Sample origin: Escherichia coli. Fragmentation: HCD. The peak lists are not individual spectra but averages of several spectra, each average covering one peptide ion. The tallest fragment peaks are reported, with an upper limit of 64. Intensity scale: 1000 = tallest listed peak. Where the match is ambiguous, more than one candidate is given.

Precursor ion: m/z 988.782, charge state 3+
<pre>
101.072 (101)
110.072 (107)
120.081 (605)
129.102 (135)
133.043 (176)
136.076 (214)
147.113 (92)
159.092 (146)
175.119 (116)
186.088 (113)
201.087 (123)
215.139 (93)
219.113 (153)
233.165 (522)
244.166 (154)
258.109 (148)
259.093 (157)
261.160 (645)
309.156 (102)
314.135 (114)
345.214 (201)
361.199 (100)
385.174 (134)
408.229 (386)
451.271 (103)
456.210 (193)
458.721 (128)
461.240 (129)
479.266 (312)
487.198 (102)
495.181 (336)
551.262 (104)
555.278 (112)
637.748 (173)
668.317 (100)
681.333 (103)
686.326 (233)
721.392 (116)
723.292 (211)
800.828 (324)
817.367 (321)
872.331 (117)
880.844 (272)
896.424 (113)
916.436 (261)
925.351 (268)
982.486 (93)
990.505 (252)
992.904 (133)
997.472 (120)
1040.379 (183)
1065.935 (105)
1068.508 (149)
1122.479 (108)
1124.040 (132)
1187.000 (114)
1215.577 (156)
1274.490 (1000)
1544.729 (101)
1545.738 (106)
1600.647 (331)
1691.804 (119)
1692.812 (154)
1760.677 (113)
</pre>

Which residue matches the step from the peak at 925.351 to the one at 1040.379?
The gap comes to 115.028. The residue that fits is aspartate (D), residue mass 115.027.

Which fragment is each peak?
175.119: y1 +R | 495.181: y3 +C[Carbamidomethyl]C[Carbamidomethyl] | 723.292: y5 +ID | 925.351: y7 +SD | 1040.379: y8 +D | 1274.490: y10 +PH | 637.748: y10^2 | 1600.647: y13 +PTQ | 800.828: y13^2 | 1760.677: y14 +C[Carbamidomethyl] | 880.844: y14^2 | 1065.935: y17^2 +EQI | 1122.479: y18^2 +L | 1187.000: y19^2 +E | 261.160: b2 +FL | 408.229: b3 +F | 479.266: b4 +A | 721.392: b6 +IE | 872.331: y14-NH3^2 | 992.904: y16-NH3^2 | 233.165: a2 | 451.271: a4 | 219.113: internal-FA | 258.109: internal-EQ | 461.240: internal-FAIE | 487.198: internal-C[Carbamidomethyl]PTQ | 101.072: Imm-Q | 110.072: Imm-H | 120.081: Imm-F | 133.043: Imm-C(cam)

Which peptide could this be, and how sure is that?
FLFAIELEQIC[Carbamidomethyl]PTQPHDSDIDC[Carbamidomethyl]C[Carbamidomethyl]R
Chance of being right: 0.99

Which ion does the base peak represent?
m/z 1274.490 is y10: the last 10 residues (PHDSDIDCCR), charge 1+.

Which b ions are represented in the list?
b2, b3, b4 and b6.

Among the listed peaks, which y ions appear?
y1, y3, y5, y7, y8, y10, y13, y14, y17, y18 and y19.

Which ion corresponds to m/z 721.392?
At m/z 721.392: b6, corresponding to the first 6 residues (FLFAIE), charge 1+.